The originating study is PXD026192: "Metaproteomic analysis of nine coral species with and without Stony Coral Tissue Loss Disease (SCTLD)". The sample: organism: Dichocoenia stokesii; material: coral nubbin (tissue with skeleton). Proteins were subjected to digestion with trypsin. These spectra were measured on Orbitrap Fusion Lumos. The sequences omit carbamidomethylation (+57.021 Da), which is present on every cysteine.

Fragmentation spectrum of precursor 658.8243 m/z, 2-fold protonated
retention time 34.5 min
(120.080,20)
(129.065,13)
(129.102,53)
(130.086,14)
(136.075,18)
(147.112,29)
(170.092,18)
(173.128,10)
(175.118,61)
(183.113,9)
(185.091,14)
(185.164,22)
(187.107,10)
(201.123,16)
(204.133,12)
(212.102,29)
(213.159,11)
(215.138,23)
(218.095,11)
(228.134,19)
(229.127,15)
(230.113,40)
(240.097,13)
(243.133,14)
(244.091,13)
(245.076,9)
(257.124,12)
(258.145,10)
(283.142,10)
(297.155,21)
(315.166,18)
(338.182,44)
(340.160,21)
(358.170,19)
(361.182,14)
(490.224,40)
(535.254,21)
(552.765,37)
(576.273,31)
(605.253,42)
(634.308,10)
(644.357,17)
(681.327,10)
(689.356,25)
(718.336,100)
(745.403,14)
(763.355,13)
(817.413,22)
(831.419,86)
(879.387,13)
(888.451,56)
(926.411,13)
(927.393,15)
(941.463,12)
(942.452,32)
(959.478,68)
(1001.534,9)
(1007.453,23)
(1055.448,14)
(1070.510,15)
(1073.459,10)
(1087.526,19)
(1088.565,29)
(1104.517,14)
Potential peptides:
1. GATQQILDEADR - 99%
Explained intensity: 43%
Bonds covered: 9 of 11
Precursor neutral mass: 1315.634 Da
Order taken from the database: G1-A2, A10-D11
Ions assigned:
(120.080,20) = ?
(129.065,13) = b2
(129.102,53) = ?
(130.086,14) = ?
(136.075,18) = ?
(147.112,29) = ?
(170.092,18) = ?
(173.128,10) = ?
(175.118,61) = y1
(183.113,9) = ?
(185.091,14) = ?
(185.164,22) = ?
(187.107,10) = ?
(201.123,16) = ?
(204.133,12) = ?
(212.102,29) = b3-H2O
(213.159,11) = ?
(215.138,23) = ?
(218.095,11) = ?
(228.134,19) = ?
(229.127,15) = internal QQ-CO
(230.113,40) = b3
(240.097,13) = ?
(243.133,14) = ?
(244.091,13) = ?
(245.076,9) = internal DE
(257.124,12) = internal QQ
(258.145,10) = ?
(283.142,10) = ?
(297.155,21) = ?
(315.166,18) = ?
(338.182,44) = ?
(340.160,21) = b4-H2O
(358.170,19) = b4
(361.182,14) = y3
(490.224,40) = y4
(535.254,21) = ?
(552.765,37) = ?
(576.273,31) = ?
(605.253,42) = y5
(634.308,10) = ?
(644.357,17) = ?
(681.327,10) = ?
(689.356,25) = ?
(718.336,100) = y6
(745.403,14) = ?
(763.355,13) = ?
(817.413,22) = ?
(831.419,86) = y7
(879.387,13) = ?
(888.451,56) = ?
(926.411,13) = ?
(927.393,15) = ?
(941.463,12) = y8-H2O
(942.452,32) = y8-NH3
(959.478,68) = y8
(1001.534,9) = ?
(1007.453,23) = ?
(1055.448,14) = ?
(1070.510,15) = y9-NH3
(1073.459,10) = ?
(1087.526,19) = y9
(1088.565,29) = ?
(1104.517,14) = ?